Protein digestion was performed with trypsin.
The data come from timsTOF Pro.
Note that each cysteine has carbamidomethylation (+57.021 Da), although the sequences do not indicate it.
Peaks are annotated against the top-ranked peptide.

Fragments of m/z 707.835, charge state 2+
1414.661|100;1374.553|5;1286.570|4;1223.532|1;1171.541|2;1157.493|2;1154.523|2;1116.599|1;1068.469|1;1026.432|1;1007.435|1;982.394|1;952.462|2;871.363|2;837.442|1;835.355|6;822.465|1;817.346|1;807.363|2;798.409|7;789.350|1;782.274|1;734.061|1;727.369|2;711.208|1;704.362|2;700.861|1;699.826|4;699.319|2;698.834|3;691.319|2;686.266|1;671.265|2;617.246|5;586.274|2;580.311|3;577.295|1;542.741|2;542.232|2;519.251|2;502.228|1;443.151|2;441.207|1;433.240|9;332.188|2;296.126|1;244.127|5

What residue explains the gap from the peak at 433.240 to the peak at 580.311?
The distance between the peaks is 147.071, which fits the residue mass of phenylalanine (F), 147.068.

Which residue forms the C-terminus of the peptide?
Lysine, K.

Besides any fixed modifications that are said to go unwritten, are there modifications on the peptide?
None to report.

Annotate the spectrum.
[(332.19, "y(3)+"), (433.24, "y(4)+"), (580.31, "y(5)+"), (727.37, "y(6)+"), (798.41, "y(7)+"), (1171.54, "y(11)+"), (586.27, "y(11)++"), (1286.57, "y(12)+"), (244.13, "b(2)+"), (502.23, "b(5)+"), (617.25, "b(6)+"), (835.36, "b(8)+"), (542.23, "b(10)++"), (1154.52, "b(11)+"), (671.27, "b(7)-NH3+"), (817.35, "b(8)-H2O+"), (807.36, "a(8)+"), (698.83, "p-H2O++"), (699.32, "p-NH3++"), (1414.66, "p+")]

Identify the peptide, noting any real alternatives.
1. KDSGNDAFFTANK - 0.99